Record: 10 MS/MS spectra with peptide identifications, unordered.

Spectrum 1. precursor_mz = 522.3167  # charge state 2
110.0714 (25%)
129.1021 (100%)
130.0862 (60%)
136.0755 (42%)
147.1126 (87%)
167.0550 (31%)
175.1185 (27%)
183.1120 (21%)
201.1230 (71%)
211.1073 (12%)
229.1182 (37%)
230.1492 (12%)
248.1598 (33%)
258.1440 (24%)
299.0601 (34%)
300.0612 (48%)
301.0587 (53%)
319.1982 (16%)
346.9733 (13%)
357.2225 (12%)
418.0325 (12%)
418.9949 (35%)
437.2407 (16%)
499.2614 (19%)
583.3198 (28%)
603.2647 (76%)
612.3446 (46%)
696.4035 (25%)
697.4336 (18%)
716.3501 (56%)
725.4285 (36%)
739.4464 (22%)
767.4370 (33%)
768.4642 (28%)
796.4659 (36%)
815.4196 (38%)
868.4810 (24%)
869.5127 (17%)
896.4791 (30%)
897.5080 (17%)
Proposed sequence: RDQVIIATK
Estimated confidence: very strong
Intensity explained: 36% | Bonds covered: 5 of 8 | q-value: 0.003 | Order not fixed by the main ion series: R1-V4
Peaks accounted for: 129.1021 y1-H2O | 147.1126 y1 | 130.0862 y1-NH3 | 612.3446 b5 | 796.4659 b7 | 725.4285 b6 | 248.1598 y2 | 499.2614 b4 | 697.4336 a6 | 897.5080 b8 | 869.5127 y8-H2O | 319.1982 y3 | 230.1492 y2-H2O

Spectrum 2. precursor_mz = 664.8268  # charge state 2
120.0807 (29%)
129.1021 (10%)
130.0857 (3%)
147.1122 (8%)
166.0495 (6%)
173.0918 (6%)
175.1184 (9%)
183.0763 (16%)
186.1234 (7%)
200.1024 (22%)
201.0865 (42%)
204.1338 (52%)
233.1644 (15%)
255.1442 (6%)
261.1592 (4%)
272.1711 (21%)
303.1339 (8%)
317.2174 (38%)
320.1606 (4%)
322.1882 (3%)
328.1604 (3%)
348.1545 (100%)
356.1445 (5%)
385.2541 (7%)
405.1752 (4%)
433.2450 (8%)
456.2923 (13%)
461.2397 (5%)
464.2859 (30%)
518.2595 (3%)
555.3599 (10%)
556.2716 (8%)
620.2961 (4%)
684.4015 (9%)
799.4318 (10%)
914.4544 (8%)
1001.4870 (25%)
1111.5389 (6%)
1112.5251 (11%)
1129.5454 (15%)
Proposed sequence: AQQSDDEVALPR
Estimated confidence: very strong
Intensity explained: 34% | Bonds covered: 10 of 11 | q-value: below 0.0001 | Order not fixed by the main ion series: A1-Q2
Peaks accounted for: 1001.4870 y9 | 200.1024 b2 | 272.1711 y2 | 183.0763 b2-NH3 | 1129.5454 y10 | 456.2923 y4 | 1112.5251 y10-NH3 | 799.4318 y7 | 555.3599 y5 | 684.4015 y6 | 175.1184 y1 | 914.4544 y8 | 556.2716 y10-H2O^2 | 385.2541 y3 | 1111.5389 y10-H2O | 255.1442 y2-NH3 | 620.2961 y11-H2O^2 | 328.1604 b3

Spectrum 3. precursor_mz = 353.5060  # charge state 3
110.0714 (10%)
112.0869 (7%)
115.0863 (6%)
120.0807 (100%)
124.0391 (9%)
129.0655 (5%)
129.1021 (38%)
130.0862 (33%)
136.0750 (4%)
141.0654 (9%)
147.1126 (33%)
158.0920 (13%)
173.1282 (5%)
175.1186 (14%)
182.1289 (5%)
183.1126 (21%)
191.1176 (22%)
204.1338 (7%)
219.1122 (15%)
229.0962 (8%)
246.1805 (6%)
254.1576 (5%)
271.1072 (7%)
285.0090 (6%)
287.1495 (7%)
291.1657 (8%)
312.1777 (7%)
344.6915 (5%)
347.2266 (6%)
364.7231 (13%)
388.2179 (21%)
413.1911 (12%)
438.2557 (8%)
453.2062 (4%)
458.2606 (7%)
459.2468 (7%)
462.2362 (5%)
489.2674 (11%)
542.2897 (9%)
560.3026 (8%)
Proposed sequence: QQVDEFHR
Estimated confidence: strong
Intensity explained: 31% | Bonds covered: 3 of 7 | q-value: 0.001 | Order not fixed by the main ion series: Q1-E5
Peaks accounted for: 120.0807 Imm-F | 175.1186 y1 | 158.0920 y1-NH3 | 110.0714 Imm-H | 312.1777 y2 | 459.2468 y3 | 112.0869 Imm-R-NH3 | 453.2062 b4-H2O

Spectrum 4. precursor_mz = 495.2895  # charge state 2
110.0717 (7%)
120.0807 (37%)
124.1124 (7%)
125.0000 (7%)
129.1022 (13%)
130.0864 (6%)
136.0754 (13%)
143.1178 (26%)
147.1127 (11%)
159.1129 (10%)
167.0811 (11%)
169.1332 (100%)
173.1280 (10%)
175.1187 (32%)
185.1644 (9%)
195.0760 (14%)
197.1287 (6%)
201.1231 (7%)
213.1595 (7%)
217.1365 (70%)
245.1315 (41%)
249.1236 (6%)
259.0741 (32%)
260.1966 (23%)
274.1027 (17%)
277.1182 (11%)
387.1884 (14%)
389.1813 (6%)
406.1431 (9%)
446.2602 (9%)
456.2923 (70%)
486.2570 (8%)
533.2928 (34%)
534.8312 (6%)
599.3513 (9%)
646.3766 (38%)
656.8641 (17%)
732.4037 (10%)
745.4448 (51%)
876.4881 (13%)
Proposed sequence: LMVLSGELK
Estimated confidence: very strong
Intensity explained: 41% | Bonds covered: 7 of 8 | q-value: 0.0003 | Order not fixed by the main ion series: G6-E7
Peaks accounted for: 217.1365 a2 | 745.4448 y7 | 245.1315 b2 | 646.3766 y6 | 533.2928 y5 | 260.1966 y2 | 274.1027 internal SGE | 387.1884 internal LSGE | 129.1022 y1-H2O | 876.4881 y8 | 147.1127 y1 | 446.2602 y4 | 130.0864 y1-NH3

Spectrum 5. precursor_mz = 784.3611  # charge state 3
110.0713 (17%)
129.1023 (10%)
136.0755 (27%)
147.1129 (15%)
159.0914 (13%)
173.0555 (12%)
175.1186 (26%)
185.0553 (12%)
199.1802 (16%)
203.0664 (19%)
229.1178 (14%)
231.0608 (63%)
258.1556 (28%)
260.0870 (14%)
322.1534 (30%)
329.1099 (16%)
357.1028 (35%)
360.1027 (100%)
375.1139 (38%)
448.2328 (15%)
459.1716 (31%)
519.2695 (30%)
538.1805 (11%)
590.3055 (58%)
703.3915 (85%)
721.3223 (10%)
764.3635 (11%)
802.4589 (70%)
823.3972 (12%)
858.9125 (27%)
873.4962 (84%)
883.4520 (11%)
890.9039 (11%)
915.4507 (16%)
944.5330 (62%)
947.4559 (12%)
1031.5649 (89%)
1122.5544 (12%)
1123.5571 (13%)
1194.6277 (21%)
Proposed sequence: DDEVIAAANEHGIAM(+15.99)IFTDM(+15.99)R
Estimated confidence: strong
Intensity explained: 28% | Bonds covered: 5 of 20 | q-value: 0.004 | Order not fixed by the main ion series: I5-D19
Peaks accounted for: 360.1027 b3 | 231.0608 b2 | 459.1716 b4 | 322.1534 y2 | 258.1556 y2-CH4SO | 175.1186 y1 | 203.0664 a2 | 110.0713 Imm-H | 1123.5571 y10-CH4SO+i | 1122.5544 y10-CH4SO

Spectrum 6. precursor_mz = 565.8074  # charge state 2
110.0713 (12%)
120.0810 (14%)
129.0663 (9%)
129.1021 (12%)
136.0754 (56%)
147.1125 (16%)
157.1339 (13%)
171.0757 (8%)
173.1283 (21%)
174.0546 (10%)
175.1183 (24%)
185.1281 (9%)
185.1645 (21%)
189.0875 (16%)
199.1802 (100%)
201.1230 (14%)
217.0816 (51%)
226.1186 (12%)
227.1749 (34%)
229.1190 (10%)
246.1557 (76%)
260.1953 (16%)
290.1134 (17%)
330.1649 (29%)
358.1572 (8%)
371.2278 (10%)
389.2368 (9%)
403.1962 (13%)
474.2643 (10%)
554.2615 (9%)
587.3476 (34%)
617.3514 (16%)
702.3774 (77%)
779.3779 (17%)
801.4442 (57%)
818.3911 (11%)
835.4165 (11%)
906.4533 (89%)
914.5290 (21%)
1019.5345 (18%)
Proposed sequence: TDIVDLIDAR
Estimated confidence: very strong
Intensity explained: 39% | Bonds covered: 7 of 9 | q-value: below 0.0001 | Order not fixed by the main ion series: T1-D2, I7-D8
Peaks accounted for: 702.3774 y6 | 246.1557 y2 | 801.4442 y7 | 217.0816 b2 | 587.3476 y5 | 330.1649 b3 | 175.1183 y1 | 914.5290 y8 | 189.0875 a2 | 474.2643 y4

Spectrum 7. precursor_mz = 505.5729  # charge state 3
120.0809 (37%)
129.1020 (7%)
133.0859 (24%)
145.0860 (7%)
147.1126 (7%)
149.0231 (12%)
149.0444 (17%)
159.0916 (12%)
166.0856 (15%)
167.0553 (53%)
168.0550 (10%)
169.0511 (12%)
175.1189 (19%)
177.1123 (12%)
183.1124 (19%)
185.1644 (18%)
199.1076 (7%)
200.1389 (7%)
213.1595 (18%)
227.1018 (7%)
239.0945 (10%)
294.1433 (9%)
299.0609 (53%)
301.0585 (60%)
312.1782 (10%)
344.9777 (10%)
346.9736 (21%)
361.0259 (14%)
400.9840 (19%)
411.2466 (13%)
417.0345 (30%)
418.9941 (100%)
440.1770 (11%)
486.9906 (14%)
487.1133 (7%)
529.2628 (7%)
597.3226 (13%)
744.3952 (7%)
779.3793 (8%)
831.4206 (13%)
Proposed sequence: QVDDPESFWVHR
Estimated confidence: very strong
Intensity explained: 20% | Bonds covered: 7 of 11 | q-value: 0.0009 | Order not fixed by the main ion series: Q1-D4, P5-E6
Peaks accounted for: 120.0809 Imm-F | 175.1189 y1 | 597.3226 y4 | 411.2466 y3 | 831.4206 y6 | 159.0916 Imm-W | 440.1770 b4-H2O | 312.1782 y2 | 744.3952 y5 | 529.2628 y8^2 | 200.1389 a2

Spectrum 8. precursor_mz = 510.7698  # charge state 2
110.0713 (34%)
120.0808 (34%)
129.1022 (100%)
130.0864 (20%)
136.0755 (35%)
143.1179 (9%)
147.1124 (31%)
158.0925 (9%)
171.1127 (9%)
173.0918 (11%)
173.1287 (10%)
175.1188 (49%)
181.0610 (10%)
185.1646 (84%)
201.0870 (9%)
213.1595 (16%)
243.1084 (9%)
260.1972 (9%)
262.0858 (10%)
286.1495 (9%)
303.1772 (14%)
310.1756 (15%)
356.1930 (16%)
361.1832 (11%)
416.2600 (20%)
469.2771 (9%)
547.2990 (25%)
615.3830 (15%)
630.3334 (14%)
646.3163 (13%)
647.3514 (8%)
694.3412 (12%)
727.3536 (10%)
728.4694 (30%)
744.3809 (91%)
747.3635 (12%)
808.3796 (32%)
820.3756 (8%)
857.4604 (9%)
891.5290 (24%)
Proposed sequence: VINM(+15.99)MIQR
Estimated confidence: strong
Intensity explained: 43% | Bonds covered: 6 of 7 | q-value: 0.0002 | Order not fixed by the main ion series: V1-I2
Peaks accounted for: 744.3809 y6-CH4SO | 185.1646 a2 | 175.1188 y1 | 808.3796 y6 | 547.2990 y4 | 416.2600 y3 | 213.1595 b2 | 310.1756 b3-NH3 | 303.1772 y2 | 694.3412 y5 | 286.1495 y2-NH3 | 857.4604 y7-CH4SO | 158.0925 y1-NH3

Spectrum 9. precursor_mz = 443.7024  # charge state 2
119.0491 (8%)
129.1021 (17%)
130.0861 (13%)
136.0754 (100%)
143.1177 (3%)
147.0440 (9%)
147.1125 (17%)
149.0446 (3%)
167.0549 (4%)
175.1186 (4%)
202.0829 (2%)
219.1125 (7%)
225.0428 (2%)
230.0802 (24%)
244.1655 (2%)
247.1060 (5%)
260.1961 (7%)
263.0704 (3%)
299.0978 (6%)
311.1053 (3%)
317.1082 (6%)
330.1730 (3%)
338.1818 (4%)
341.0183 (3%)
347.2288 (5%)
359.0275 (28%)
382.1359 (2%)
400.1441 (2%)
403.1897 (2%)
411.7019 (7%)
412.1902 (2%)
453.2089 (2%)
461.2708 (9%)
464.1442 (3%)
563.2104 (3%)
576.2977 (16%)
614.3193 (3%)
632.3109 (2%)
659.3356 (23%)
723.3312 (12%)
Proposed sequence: YM(+15.99)DNSLK
Estimated confidence: very strong
Intensity explained: 68% | Bonds covered: 6 of 6 | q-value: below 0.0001 | Order not fixed by the main ion series: none
Peaks accounted for: 136.0754 Imm-Y | 659.3356 y6-CH4SO | 129.1021 y1-H2O | 147.1125 y1 | 576.2977 y5 | 130.0861 y1-NH3 | 723.3312 y6 | 461.2708 y4 | 260.1961 y2 | 411.7019 precursor-CH4SO^2 | 299.0978 internal DNS-H2O | 317.1082 internal DNS | 247.1060 b2-CH4SO | 347.2288 y3 | 311.1053 b2 | 263.0704 internal M(+15.99)D | 464.1442 internal M(+15.99)DNS | 563.2104 b5-CH4SO | 202.0829 internal NS

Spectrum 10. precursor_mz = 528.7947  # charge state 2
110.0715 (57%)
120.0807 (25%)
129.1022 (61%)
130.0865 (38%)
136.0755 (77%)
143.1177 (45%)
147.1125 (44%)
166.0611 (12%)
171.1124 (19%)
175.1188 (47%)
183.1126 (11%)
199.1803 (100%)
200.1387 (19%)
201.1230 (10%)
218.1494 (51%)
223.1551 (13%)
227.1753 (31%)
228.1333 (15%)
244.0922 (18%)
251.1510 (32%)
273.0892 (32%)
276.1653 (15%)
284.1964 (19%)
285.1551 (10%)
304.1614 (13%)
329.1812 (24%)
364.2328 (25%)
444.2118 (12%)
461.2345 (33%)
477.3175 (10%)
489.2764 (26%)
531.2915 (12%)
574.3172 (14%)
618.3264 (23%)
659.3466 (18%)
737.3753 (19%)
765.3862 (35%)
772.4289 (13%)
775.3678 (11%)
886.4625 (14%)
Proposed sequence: GLNLQQLDR
Estimated confidence: very strong
Intensity explained: 15% | Bonds covered: 5 of 8 | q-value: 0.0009 | Order not fixed by the main ion series: G1-L2, Q6-D8
Peaks accounted for: 175.1188 y1 | 143.1177 a2 | 171.1124 b2 | 659.3466 y5 | 772.4289 y6 | 531.2915 y4 | 285.1551 b3

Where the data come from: The digest was prepared with trypsin. The peptide ions were fragmented by HCD; the mass spectrometer was Q Exactive.